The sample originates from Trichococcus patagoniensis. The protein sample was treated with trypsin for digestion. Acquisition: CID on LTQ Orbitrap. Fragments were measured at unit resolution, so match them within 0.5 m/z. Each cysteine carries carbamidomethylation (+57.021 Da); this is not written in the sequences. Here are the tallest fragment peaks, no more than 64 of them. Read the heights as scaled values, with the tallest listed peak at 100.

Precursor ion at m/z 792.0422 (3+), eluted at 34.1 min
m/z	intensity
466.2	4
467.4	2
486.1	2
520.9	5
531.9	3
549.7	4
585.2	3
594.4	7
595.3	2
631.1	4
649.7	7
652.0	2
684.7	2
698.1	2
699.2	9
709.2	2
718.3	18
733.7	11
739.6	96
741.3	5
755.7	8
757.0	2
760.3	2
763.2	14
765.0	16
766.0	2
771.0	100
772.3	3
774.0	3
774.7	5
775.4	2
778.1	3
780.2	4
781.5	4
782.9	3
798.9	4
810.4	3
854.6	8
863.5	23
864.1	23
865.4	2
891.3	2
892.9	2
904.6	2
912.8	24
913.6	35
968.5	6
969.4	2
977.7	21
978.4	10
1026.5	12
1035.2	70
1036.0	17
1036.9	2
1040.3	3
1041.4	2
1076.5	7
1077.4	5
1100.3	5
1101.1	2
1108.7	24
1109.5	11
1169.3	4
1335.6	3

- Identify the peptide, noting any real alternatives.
  1) SAM[+15.9949]DEVESLVKETETDKYQR (very high)

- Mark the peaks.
  466.2: y3+; 594.4: y4+; 810.4: y6+; 699.2: y11++; 755.7: y12++; 798.9: y13++; 863.5: y14++; 912.8: y15++; 977.7: y16++; 1035.2: y17++; 1108.7: y18++; 739.6: y18+++; 763.2: y19+++; 978.4: b9+; 718.3: b13++; 782.9: b14++; 854.6: y14-H2O++; 760.3: b7-H2O+; 1026.5: y17-H2O++ or y17-NH3++; 595.3: y4+ isotope

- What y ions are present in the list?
  y3, y4, y6, y11, y12, y13, y14, y15, y16, y17, y18 and y19.

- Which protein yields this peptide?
  DEAD-box ATP-dependent RNA helicase CshA (cshA, A0A2T5IF61), residues 380 to 399.

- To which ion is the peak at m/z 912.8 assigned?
  m/z 912.8 is assigned as y15++, that is, the last 15 residues (VESLVKETETDKYQR), charge 2+.

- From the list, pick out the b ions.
  b9, b13 and b14.